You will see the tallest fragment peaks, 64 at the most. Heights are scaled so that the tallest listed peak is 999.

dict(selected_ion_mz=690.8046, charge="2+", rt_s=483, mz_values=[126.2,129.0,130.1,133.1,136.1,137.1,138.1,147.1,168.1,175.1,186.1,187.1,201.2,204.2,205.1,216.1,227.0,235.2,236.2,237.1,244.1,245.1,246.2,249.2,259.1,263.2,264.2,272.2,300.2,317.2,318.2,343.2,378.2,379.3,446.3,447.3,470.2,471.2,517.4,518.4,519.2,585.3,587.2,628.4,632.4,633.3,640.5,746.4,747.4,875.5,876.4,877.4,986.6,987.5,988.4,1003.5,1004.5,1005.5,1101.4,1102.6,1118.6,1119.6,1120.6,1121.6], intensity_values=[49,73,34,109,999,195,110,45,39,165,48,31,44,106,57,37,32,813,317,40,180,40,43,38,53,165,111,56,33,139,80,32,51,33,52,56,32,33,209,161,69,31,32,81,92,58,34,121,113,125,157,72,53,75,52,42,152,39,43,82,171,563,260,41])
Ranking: {"YVDQENDAEAAR": "99%"}
Error: -0.5 ppm
Matched intensity: 31%
Bond coverage: 10 of 11
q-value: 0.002
Protein match: Pre-mRNA-processing factor 39 (LOC408850, A0A7M7L979)
Labelled peaks: y_1 at 175.1 | a_2 at 235.2 | y_2 at 246.2 | b_2 at 263.2 | y_3-NH3 at 300.2 | y_3 at 317.2 | b_3 at 378.2 | y_4 at 446.3 | y_5 at 517.4 | y_6 at 632.4 | y_7 at 746.4 | y_8 at 875.5 | y_9-NH3 at 986.6 | y_9 at 1003.5 | y_10-NH3 at 1101.4 | y_10 at 1118.6

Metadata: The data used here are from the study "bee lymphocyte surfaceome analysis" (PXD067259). Organism of origin: Apis mellifera. Sample conditions: material: hemocytes; extract: cell-surface tryptic shaving peptides. The peptides result from digestion with trypsin. Which instrument and fragmentation? Orbitrap Exploris 240 and HCD. Expect fragment mass errors of up to 0.5 m/z.